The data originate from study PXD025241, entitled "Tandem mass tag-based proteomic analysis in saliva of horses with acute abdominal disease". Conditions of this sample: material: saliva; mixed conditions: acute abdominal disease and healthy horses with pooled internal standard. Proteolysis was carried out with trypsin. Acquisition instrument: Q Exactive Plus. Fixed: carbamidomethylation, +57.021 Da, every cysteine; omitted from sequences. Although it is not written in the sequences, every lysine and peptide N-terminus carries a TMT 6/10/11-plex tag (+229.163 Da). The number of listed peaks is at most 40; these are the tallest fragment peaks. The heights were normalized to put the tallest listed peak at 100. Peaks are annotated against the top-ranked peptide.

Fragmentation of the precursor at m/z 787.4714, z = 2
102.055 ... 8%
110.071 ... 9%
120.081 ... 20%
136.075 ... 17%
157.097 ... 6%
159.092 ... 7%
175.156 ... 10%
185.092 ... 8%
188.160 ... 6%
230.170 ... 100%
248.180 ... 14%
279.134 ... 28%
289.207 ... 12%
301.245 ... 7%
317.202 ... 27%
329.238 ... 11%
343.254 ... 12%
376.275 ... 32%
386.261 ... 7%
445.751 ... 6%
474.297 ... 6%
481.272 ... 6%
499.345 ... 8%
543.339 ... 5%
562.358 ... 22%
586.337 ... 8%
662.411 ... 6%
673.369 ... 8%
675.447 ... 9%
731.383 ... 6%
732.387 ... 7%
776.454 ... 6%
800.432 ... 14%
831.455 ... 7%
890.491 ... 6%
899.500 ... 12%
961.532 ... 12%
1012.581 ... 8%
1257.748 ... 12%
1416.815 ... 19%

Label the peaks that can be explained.
m/z 376.275: y1
m/z 562.358: y2
m/z 675.447: y3
m/z 1257.748: y9
m/z 317.202: b1
m/z 800.432: b6
m/z 899.500: b7
m/z 1012.581: b8
m/z 289.207: a1
m/z 386.261: a2
m/z 102.055: imm. E
m/z 159.092: imm. W
m/z 230.170: intact tag

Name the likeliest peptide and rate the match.
SPSGLEVIWK (99%)